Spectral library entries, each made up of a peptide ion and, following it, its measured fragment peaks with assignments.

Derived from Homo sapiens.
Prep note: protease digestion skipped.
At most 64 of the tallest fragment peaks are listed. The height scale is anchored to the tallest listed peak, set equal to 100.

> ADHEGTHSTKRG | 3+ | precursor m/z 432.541
110.071 ... 100.0% immonium H
98.984 ... 38.5%
548.315 ... 35.4% y(5)
119.086 ... 29.0%
129.102 ... 20.5%
461.282 ... 14.2% y(4)
133.086 ... 12.9%
135.080 ... 11.8%
253.093 ... 9.8% int. DH
141.066 ... 9.3%
210.950 ... 8.3%
477.740 ... 8.2% y(9)-18^2
267.109 ... 7.9% int. HE
364.515 ... 7.6%
267.624 ... 7.3%
324.130 ... 7.2% b(3)
334.185 ... 6.9% y(6)-18^2
306.119 ... 6.8%
208.953 ... 6.5%
343.192 ... 6.5% y(6)^2
370.519 ... 6.4% y(10)^3
360.657 ... 5.9%
159.076 ... 5.8% a(2)
407.167 ... 5.6%
360.234 ... 5.4% y(3)
156.077 ... 5.2%
415.096 ... 5.1%
274.660 ... 4.7% y(5)^2
414.062 ... 4.6%
531.293 ... 4.5% y(5)-17
239.114 ... 4.3% int. TH
843.441 ... 4.3% y(8)
330.180 ... 4.2%
177.112 ... 4.1%
309.279 ... 4.0%
486.745 ... 4.0% y(9)^2
351.650 ... 3.9%
225.098 ... 3.9% int. HS
362.027 ... 3.9%
468.736 ... 3.8%
530.304 ... 3.6% y(5)-18
422.224 ... 3.4% y(8)^2
685.373 ... 3.3% y(6)
425.177 ... 3.2% int. HEGT
512.292 ... 3.1%
111.056 ... 3.1%
413.218 ... 3.1% y(8)-18^2
403.186 ... 3.0%
593.228 ... 2.9% b(6)-18
115.087 ... 2.9%
555.272 ... 2.9% y(10)^2
397.182 ... 2.7%
972.488 ... 2.7% y(9)
187.071 ... 2.7% b(2)
402.857 ... 2.7%
93.045 ... 2.7%
133.065 ... 2.6%
379.171 ... 2.6%
281.622 ... 2.5%
408.859 ... 2.4% y(11)^3
91.055 ... 2.4%
120.081 ... 2.4%
102.055 ... 2.3% immonium E
123.117 ... 2.2%
Probability: 99%

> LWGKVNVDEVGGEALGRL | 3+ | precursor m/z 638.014
772.433 ... 100.0% y(8)
141.103 ... 51.8%
529.347 ... 36.3% y(5)
458.309 ... 36.1% y(4)
885.516 ... 31.2%
345.225 ... 27.6% y(3)
272.176 ... 26.5% a(2)
715.412 ... 25.7% y(7)
159.092 ... 23.8% immonium W
659.346 ... 23.4%
620.324 ... 22.3%
186.124 ... 22.2%
300.171 ... 17.3% b(2)
742.372 ... 15.3%
214.118 ... 15.1% int. VGG
136.076 ... 14.9%
244.092 ... 14.4% int. GGE
871.504 ... 14.4% y(9)
171.077 ... 14.3%
613.333 ... 14.1%
642.433 ... 13.7%
245.077 ... 13.7%
187.087 ... 13.2%
571.393 ... 11.4%
132.081 ... 10.4%
315.131 ... 10.3% int. GGEA
1115.574 ... 10.2% y(11)
928.454 ... 10.2%
187.071 ... 10.1%
791.461 ... 9.9%
416.262 ... 9.7%
258.108 ... 8.9% int. GEA
677.405 ... 8.8%
201.123 ... 8.7%
799.414 ... 8.4%
658.388 ... 8.3% y(6)
1000.547 ... 8.3% y(10)
201.088 ... 8.2%
1041.537 ... 7.8% b(9)
232.141 ... 7.6%
562.313 ... 7.5%
602.332 ... 7.3%
157.134 ... 7.2%
382.209 ... 7.2%
212.103 ... 7.2%
310.188 ... 6.9%
391.695 ... 6.7%
254.165 ... 6.6%
197.105 ... 6.6%
428.214 ... 6.5% int. VNVD
170.060 ... 6.5%
285.194 ... 6.4% int. GKV
267.182 ... 6.4%
641.334 ... 6.2%
684.385 ... 6.0%
828.502 ... 6.0%
372.202 ... 5.9% int. WGK
498.306 ... 5.9%
143.082 ... 5.8%
471.274 ... 5.7% int. WGKV
734.914 ... 5.6%
253.167 ... 5.6%
169.097 ... 5.5%
344.145 ... 5.5% int. VDE
Probability: 95%
Could also be: WGKVNVDEVGGEALGRLL (5%)

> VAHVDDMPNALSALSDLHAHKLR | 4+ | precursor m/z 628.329
768.332 ... 100.0% b(7)
674.377 ... 71.3% y(12)^2
624.393 ... 68.9% y(5)
212.103 ... 64.8% int. PN
637.292 ... 52.3% b(6)
761.451 ... 48.9% y(6)
553.356 ... 40.9% y(4)
1076.594 ... 40.4% y(9)
308.171 ... 38.9% b(3)
175.119 ... 36.0% y(1)
595.344 ... 32.5% y(10)^2
630.859 ... 31.1% y(11)^2
283.139 ... 28.6% int. PNA
538.801 ... 27.7% y(9)^2
610.314 ... 25.5%
437.772 ... 24.4% y(7)^2
238.119 ... 23.1%
381.229 ... 21.2% y(6)^2
209.102 ... 20.7% int. AH
416.298 ... 19.9% y(3)
272.160 ... 19.5% int. ALS
874.532 ... 19.2% y(7)
979.420 ... 18.3% b(9)
1050.472 ... 17.9% b(10)
201.123 ... 17.8% int. LS
730.923 ... 16.3% y(13)^2
989.570 ... 15.6% y(8)
888.495 ... 15.0%
254.150 ... 14.7% int. ALS-18
407.240 ... 13.9% b(4)
237.134 ... 13.9% int. HV
351.203 ... 13.7%
467.192 ... 13.7% int. HVDD
740.342 ... 13.4% a(7)
522.269 ... 12.9% b(5)
669.268 ... 12.5%
288.203 ... 12.0% y(2)
355.069 ... 10.5%
525.738 ... 10.5% b(10)^2
209.140 ... 10.0% int. HV-28
185.127 ... 9.7% int. AL
538.227 ... 9.6%
692.334 ... 9.3%
750.327 ... 8.6% b(7)-18
724.361 ... 8.4%
289.162 ... 8.2%
433.195 ... 8.2% b(8)^2
460.217 ... 8.0%
495.287 ... 8.0% y(8)^2
346.670 ... 8.0%
1189.691 ... 7.9% y(10)
490.218 ... 7.8% b(9)^2
266.159 ... 7.8% int. HK
665.871 ... 7.8% y(12)-17^2
766.436 ... 7.8% y(14)^2
1348.760 ... 7.7%
226.154 ... 7.4%
316.151 ... 7.3% int. LSD
181.109 ... 7.2% int. AH-28
183.112 ... 7.1% int. LS-18
665.371 ... 6.8% y(12)-18^2
705.342 ... 6.7%
598.231 ... 6.7%
251.150 ... 6.6% int. LH
Probability: 99%